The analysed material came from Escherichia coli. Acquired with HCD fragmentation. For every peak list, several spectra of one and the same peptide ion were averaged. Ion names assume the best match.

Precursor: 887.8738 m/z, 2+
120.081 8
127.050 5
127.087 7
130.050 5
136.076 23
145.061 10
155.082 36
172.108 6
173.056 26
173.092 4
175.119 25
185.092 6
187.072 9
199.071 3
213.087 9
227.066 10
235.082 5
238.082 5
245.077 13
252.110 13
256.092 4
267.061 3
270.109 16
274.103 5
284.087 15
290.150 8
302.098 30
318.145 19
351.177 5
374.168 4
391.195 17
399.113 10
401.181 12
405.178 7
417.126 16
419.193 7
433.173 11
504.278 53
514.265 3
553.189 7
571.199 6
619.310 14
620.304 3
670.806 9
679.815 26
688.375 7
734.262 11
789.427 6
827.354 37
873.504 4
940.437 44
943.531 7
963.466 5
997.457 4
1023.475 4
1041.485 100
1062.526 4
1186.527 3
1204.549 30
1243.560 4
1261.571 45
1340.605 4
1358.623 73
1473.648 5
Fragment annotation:
175.119 y1
391.195 y3
504.278 y4
619.310 y5
827.354 y6
940.437 y7
1041.485 y8
1204.549 y9
1261.571 y10
1358.623 y11
679.815 y11^2+
1473.648 y12
173.056 b2
302.098 b3
417.126 b4
571.199 b6
734.262 b7
374.168 y3-NH3
1023.475 y8-H2O
1243.560 y10-H2O
1340.605 y11-H2O
670.806 y11-H2O^2+
284.087 b3-H2O
399.113 b4-H2O
553.189 b6-H2O
145.061 a2
274.103 a3
127.087 int. PG-CO
155.082 int. PG
185.092 int. DP-CO
187.072 int. GE
213.087 int. DP
227.066 int. ED-H2O
245.077 int. ED
270.109 int. DPG
318.145 int. PGY
419.193 int. PGYT
433.173 int. DPGY
136.076 immonium Y
620.304 y5 isotope
Possible sequences:
- DGEDPGYTLY[Nitro]DLSER (prob. 99%)
PTMs: nitration on Y10; Elemental formula: C74H107N19O32; Theoretical neutral mass: 1773.7330 Da; Cleavages seen: 12 of 14; Residues the ladder does not order: D1-G2, S13-E14